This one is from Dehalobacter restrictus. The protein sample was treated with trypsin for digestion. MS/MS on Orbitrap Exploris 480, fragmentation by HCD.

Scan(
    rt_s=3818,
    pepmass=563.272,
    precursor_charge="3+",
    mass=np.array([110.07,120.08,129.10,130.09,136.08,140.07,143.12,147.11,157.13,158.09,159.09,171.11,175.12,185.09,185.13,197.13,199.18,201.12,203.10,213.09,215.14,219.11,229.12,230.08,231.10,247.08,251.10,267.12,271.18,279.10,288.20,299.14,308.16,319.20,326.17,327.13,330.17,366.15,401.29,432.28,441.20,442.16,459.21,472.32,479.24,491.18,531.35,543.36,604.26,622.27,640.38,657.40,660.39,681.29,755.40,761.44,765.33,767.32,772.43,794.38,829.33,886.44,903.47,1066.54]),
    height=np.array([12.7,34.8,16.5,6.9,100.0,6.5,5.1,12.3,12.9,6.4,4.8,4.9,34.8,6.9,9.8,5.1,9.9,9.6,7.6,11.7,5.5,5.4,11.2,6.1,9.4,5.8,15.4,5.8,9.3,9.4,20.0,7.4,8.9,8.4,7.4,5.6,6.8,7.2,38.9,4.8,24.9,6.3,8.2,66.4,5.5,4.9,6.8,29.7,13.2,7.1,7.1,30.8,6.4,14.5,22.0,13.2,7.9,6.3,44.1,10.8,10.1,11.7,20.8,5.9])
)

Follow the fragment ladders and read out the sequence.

Precursor neutral mass is 1686.794 Da (m/z 563.272, charge state 3+).

The y series is read from the C-terminus and starts from water plus a proton (19.018):
y1 175.12: +156.10 = R
y2 288.20: +113.08 = L/I
y3 401.29: +113.09 = L/I
y4 472.32: +71.03 = A
y5 543.36: +71.04 = A
y6 657.40: +114.04 = N
y7 772.43: +115.03 = D
y8 903.47: +131.04 = M
y9 1066.54: +163.07 = Y
Beyond the last y ion, up to the whole peptide (MH+): 621.26 = unidentified residues

Reading the b ions from the N-terminus, with a proton (1.007) as the start:
b2 231.10: +230.09 = perhaps E + T, or M + V (order unknown)
b4 459.21: +228.11 = perhaps D + L/I, or E + V, or M + P (order unknown)
b5 622.27: +163.06 = Y

Putting the steps together: <230.09><228.11>YYMDNAALLR. This is not a full sequence. Leu and Ile weigh the same, so both are written L.

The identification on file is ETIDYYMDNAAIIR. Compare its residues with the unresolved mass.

230.09: ET, 230.090 by calculation
228.11: ID, 228.111 by calculation
The whole peptide comes to 1686.792 Da, against 1686.794 measured.

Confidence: near certain, 99%
Peaks accounted for: 175.12 [y1] | 288.20 [y2] | 401.29 [y3] | 472.32 [y4] | 543.36 [y5] | 657.40 [y6] | 772.43 [y7] | 903.47 [y8] | 1066.54 [y9] | 231.10 [b2] | 459.21 [b4] | 622.27 [b5] | 158.09 [y1-NH3] | 271.18 [y2-NH3] | 640.38 [y6-NH3] | 755.40 [y7-NH3] | 886.44 [y8-NH3] | 213.09 [b2-H2O] | 326.17 [b3-H2O] | 441.20 [b4-H2O] | 604.26 [b5-H2O] | 767.32 [b6-H2O] | 203.10 [a2] | 157.13 [AI-CO internal] | 185.13 [AI internal] | 197.13 [TI-H2O internal] | 201.12 [ID-CO internal] | 215.14 [TI internal] | 229.12 [ID internal] | 230.08 [DN internal] | 247.08 [MD internal] | 251.10 [DY-CO internal] | 279.10 [DY internal] | 299.14 [YY-CO internal] | 327.13 [YY internal] | 330.17 [TID internal] | 442.16 [DYY internal] | 136.08 [imm(Y)]
Probable co-eluting peptide: NNHISDIMTEVITAK (3+, m/z 562.62): 147.11 [y1] | 319.20 [y3] | 366.15 [b3] | 432.28 [y4] | 479.24 [b4] | 531.35 [y5] | 660.39 [y6] | 681.29 [b6] | 761.44 [y7] | 794.38 [b7]